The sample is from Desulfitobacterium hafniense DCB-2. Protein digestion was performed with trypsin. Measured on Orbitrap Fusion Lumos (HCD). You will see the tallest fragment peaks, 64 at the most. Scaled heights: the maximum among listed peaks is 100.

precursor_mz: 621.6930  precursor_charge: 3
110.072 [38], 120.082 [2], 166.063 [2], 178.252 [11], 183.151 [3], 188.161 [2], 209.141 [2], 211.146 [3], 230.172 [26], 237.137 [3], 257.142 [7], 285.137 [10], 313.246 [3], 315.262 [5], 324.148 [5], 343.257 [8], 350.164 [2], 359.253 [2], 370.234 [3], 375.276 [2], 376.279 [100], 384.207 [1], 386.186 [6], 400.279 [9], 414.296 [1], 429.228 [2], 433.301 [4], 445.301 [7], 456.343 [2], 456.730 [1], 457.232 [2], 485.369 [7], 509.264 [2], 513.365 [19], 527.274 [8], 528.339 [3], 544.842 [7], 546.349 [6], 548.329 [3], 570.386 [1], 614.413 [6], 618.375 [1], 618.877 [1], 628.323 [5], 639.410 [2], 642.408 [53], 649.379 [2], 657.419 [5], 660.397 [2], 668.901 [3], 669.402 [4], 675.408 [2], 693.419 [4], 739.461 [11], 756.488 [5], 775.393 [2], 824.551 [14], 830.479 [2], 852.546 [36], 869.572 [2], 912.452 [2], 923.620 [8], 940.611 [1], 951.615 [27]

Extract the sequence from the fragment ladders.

Taking the precursor at m/z 621.6930 with its charge of 3+, we get a neutral mass of 1862.057 Da.

From the C-terminus, the y series, with water plus one proton (19.018) as its origin:
y1 376.279: +357.261 = K(+229.16)
y2 527.274: +150.995 = C(+47.98)
y3 628.323: +101.049 = T
y4 775.393: +147.070 = F
y5 912.452: +137.059 = H
MH+ exceeds the last y ion by 950.61, corresponding to a stretch that the mass alone does not identify

The b series goes from the N-terminus, and its starting value is a proton (1.007):
b1 343.257: +342.250 = L/I with the terminal +229.16
b2 400.279: +57.022 = G
b3 513.365: +113.086 = L/I
b4 642.408: +129.043 = E
b5 739.461: +97.053 = P
b6 852.546: +113.085 = L/I
b7 951.615: +99.069 = V

The peptide in the match is (tmt)-LGIEPLVHFTC(triox)K(tmt), at 1862.038 Da by calculation. The mass differences alone cannot distinguish L from I.

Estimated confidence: 90%
Peak annotations:
110.072	imm H
120.082	imm F
183.151	internal PL-CO
209.141	internal VH-CO
211.146	internal PL
230.172	whole tag
237.137	internal VH
257.142	internal HF-CO
285.137	internal HF
315.262	a1
343.257	b1
359.253	y1-NH3
376.279	y1
384.207	internal VHF
386.186	internal HFT
400.279	b2
456.730	y5(2+)
457.232	y5(2+) 13C
485.369	a3
509.264	y2-H2O
513.365	b3
527.274	y2
544.842	b8(2+)
614.413	a4
618.375	b9(2+)
618.877	b9(2+) 13C
628.323	y3
642.408	b4
668.901	b10(2+)
669.402	b10(2+) 13C
739.461	b5
775.393	y4
824.551	a6
852.546	b6
912.452	y5
923.620	a7
951.615	b7